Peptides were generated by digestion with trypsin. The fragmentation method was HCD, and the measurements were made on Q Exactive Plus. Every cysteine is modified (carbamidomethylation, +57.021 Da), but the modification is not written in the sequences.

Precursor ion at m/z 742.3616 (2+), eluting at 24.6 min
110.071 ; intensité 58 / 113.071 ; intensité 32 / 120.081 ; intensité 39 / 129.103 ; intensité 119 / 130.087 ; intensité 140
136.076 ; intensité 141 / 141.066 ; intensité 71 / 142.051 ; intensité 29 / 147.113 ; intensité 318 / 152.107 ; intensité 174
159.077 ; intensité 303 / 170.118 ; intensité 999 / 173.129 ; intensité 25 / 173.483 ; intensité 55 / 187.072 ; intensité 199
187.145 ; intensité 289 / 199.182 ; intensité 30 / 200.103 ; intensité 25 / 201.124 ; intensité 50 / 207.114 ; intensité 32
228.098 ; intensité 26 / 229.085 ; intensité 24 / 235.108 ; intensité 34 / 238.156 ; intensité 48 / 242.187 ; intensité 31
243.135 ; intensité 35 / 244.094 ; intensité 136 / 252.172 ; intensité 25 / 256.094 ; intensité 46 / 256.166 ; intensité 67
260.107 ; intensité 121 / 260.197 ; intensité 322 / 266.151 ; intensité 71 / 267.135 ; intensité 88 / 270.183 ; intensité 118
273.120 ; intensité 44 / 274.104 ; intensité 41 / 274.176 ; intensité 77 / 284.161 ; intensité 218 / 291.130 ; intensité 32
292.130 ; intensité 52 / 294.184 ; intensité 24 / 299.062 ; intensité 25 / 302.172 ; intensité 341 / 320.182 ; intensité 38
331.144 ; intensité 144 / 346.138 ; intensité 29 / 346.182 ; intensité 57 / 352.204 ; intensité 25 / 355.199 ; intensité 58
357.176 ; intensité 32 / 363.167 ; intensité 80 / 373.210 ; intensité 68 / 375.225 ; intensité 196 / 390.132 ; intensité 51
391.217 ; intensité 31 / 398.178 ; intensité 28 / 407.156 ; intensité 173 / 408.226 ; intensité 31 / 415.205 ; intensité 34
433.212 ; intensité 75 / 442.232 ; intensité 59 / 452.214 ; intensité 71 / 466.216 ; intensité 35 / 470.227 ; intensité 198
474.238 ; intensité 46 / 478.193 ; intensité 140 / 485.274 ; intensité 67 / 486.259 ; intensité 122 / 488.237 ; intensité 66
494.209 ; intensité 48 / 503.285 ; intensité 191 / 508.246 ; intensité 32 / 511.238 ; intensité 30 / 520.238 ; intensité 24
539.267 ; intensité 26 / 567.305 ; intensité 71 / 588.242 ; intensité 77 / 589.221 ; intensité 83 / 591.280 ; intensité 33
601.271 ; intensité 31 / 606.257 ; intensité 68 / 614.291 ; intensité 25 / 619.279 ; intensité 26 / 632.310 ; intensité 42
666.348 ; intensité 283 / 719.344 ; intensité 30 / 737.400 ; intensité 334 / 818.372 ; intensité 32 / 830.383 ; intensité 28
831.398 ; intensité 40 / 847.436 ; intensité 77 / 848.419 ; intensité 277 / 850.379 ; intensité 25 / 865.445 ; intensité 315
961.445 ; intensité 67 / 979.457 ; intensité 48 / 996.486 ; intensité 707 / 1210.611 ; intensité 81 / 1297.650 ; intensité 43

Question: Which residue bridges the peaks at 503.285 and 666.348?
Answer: For a gap of 163.063, the match is tyrosine (Y), with residue mass 163.063.

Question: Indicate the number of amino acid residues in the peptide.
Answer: Length: 12 residues.

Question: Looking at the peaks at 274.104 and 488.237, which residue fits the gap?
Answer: The spacing comes out at 214.133. That corresponds to lysine (K) with hydroxyisobutyrylation, residue mass 214.132.

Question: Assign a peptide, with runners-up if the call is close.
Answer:
1. DASK[hydroxyisobutyryl]MQAYQDIK: probable, 90%

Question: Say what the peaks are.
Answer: y8 = 996.486; internal SK[hydroxyisobutyryl] = 302.172; y2 = 260.197; y1 = 147.113; y7 = 865.445; a2 = 159.077; y5 = 666.348; y7-NH3 = 848.419; internal SK[hydroxyisobutyryl]-H2O = 284.161; b2 = 187.072; b4-H2O = 470.227; y3 = 375.225; y4 = 503.285; internal YQD = 407.156; internal MQA = 331.144; immonium Y = 136.076; internal AYQD = 478.193; y1-NH3 = 130.087; internal QD = 244.094; y4-NH3 = 486.259; internal MQ = 260.107; y1-H2O = 129.103; y9 = 1210.611; internal QAY = 363.167; y7-H2O = 847.436; internal SK[hydroxyisobutyryl]-CO = 274.176; internal SK[hydroxyisobutyryl]M = 433.212; internal ASK[hydroxyisobutyryl] = 373.210; y4-H2O = 485.274; b4 = 488.237; internal ASK[hydroxyisobutyryl]-H2O = 355.199; internal K[hydroxyisobutyryl]M = 346.182; internal YQ = 292.130; internal MQAY = 494.209; y8-NH3 = 979.457; internal K[hydroxyisobutyryl]MQ = 474.238; b3-H2O = 256.094; y10 = 1297.650; b3 = 274.104; internal AY = 235.108; internal SK[hydroxyisobutyryl]M-H2O = 415.205; a5 = 591.280; internal QDI = 357.176; internal AY-CO = 207.114; b7 = 818.372; y2-H2O = 242.187; b5-H2O = 601.271; b5 = 619.279; internal QA = 200.103; internal YQDI = 520.238

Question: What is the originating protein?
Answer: Neuronal membrane glycoprotein M6-b (Gpm6b, P35803), residues 295 to 306.

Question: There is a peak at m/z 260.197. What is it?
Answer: Ion: y2. m/z: 260.197. Corresponds to the last 2 residues (IK), charge 1+.

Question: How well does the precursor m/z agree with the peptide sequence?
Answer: Error +4.2 ppm vs. calculated m/z 742.3585.

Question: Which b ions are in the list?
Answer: b2, b3, b4, b5 and b7.